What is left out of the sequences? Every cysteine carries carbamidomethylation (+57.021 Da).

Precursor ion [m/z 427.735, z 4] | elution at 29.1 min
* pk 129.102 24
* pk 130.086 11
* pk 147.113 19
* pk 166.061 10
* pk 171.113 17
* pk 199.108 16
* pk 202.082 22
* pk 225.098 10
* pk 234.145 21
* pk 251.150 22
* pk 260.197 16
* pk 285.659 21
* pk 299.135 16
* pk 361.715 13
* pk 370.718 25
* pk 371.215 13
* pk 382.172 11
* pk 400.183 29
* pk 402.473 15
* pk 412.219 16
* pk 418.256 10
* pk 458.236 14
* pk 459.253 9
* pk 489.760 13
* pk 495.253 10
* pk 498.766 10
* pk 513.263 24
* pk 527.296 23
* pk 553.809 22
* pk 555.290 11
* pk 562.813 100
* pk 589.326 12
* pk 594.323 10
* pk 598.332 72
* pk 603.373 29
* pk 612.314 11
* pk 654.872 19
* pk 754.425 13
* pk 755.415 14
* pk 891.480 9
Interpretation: TPSNLAAARLTGPSHSK
ID confidence: 0.99
Mods: none
Calculated monoisotopic mass: 1706.9064 Da
Share of listed intensity explained: 72%
Bond coverage: 11 of 16
Species: Homo sapiens
Observed mass: 1706.911 Da
Residues the ladder does not order: S3-N4, A8-T11, S14-H15
Matched peaks:
ion	m/z
y11^2	562.813
y12^2	598.332
b4	400.183
b5	513.263
y1-18	129.102
y10^2	527.296
y11-18^2	553.809
int SN	202.082
y2	234.145
y1	147.113
y13^2	654.872
a2	171.113
int PSNL	412.219
b2	199.108
int PSN	299.135
y16^4	402.473
y15^2	755.415
y4	458.236
y12-18^2	589.326
y6	612.314
y1-17	130.086
y5	555.290
b4-18	382.172
int SH	225.098
b5-18	495.253

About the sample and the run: The sample under study is from Homo sapiens. Experimental condition: strain: U2OS; treatment: hydroxyurea; time: 24 h; extract: His10-SUMO-2 conjugate purification (denaturing). Proteolytic enzyme: trypsin. Fragmentation was done with HCD.